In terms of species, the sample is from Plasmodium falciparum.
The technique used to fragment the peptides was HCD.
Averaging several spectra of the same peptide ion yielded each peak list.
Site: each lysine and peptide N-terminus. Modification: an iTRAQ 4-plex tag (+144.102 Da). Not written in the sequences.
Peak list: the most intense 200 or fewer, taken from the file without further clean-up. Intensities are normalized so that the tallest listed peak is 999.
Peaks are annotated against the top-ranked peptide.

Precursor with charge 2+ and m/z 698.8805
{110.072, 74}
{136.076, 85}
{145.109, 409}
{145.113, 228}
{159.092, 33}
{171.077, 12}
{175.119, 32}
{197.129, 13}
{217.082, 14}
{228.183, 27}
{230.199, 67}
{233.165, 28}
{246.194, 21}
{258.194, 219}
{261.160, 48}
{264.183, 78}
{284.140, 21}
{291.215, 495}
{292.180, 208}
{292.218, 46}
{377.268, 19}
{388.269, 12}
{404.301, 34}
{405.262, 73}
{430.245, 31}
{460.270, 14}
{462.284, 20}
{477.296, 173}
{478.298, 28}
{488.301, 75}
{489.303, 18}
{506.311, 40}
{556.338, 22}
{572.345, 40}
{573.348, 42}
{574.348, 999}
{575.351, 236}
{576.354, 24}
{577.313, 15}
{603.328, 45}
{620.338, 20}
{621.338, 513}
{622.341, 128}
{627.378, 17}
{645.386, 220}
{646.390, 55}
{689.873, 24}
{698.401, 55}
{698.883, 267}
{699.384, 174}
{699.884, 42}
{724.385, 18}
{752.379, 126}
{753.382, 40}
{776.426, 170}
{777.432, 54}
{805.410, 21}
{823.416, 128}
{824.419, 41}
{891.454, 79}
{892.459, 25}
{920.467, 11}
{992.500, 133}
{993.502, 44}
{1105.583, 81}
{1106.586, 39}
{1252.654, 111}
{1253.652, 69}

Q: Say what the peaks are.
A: 291.215 (y1), 477.296 (y2), 574.348 (y3), 645.386 (y4), 776.426 (y5), 891.454 (y6), 992.500 (y7), 1105.583 (y8), 292.180 (b1), 405.262 (b2), 506.311 (b3), 621.338 (b4), 752.379 (b5), 823.416 (b6), 920.467 (b7), 460.270 (y2-NH3), 556.338 (y3-H2O), 627.378 (y4-H2O), 488.301 (b3-H2O), 603.328 (b4-H2O), 805.410 (b6-H2O), 264.183 (a1), 377.268 (a2), 724.385 (a5), 689.873 (parent-H2O++), 698.883 (parent++), 217.082 (int(TD)), 284.140 (int(PW)), 159.092 (imm W), 145.109 (cleaved tag), 292.218 (y1 isotope), 478.298 (y2 isotope), 489.303 (b3-H2O isotope), 575.351 (y3 isotope), 576.354 (y3 2nd isotope), 622.341 (b4 isotope), 646.390 (y4 isotope), 699.384 (parent++ isotope), 699.884 (parent++ 2nd isotope), 753.382 (b5 isotope), 777.432 (y5 isotope), 824.419 (b6 isotope), 892.459 (y6 isotope), 993.502 (y7 isotope), 1106.586 (y8 isotope)

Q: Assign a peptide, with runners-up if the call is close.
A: FLTDMAPWK
Probability: 99%

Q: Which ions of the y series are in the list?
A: y1, y2, y3, y4, y5, y6, y7 and y8.

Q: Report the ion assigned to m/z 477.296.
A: m/z 477.296 is labelled y2, which refers to the last 2 residues (WK), charge 1+.